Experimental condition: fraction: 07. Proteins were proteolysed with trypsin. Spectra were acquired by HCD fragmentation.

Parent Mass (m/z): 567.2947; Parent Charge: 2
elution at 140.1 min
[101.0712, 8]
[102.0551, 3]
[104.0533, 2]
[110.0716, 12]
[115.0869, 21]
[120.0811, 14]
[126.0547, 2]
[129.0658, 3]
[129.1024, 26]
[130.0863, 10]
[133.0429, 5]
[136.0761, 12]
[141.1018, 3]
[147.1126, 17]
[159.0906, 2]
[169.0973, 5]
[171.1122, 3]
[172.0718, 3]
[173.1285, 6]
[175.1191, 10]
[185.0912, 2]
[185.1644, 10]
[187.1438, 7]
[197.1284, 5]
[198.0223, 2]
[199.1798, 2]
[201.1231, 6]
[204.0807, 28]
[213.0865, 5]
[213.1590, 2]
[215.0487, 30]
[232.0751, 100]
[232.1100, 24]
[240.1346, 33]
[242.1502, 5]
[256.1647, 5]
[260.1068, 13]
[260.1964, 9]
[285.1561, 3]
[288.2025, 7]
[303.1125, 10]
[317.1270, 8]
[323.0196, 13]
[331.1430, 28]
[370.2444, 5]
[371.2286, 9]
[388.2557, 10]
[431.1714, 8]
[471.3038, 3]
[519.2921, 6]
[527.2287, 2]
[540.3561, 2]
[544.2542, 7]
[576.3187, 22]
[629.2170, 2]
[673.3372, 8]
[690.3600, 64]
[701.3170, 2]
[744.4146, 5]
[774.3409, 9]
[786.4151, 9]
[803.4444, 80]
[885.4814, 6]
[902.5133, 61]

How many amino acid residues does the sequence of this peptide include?
10 residues in total.

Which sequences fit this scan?
AC[+57.0215]VINGMQLK
Est. probability: 99%

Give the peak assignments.
101.07: Q immonium, 104.05: M immonium, 129.10: y1-H2O, 130.09: y1-NH3, 133.04: C(cam) immonium, 147.11: y1, 172.07: int(NG), 185.16: int(VI-CO), 204.08: a2, 213.16: int(VI), 232.08: b2, 232.11: int(C[+57.0215]V-CO), 242.15: int(QL), 260.11: int(C[+57.0215]V), 260.20: y2, 285.16: int(ING), 303.11: int(NGM), 317.13: int(GMQ), 331.14: b3, 370.24: y3-H2O, 371.23: y3-NH3, 388.26: y3, 431.17: int(NGMQ), 519.29: y4, 576.32: y5, 673.34: y6-NH3, 690.36: y6, 786.42: y7-NH3, 803.44: y7, 885.48: y8-NH3, 902.51: y8

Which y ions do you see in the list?
y1, y2, y3, y4, y5, y6, y7 and y8.

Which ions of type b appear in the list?
b2 and b3.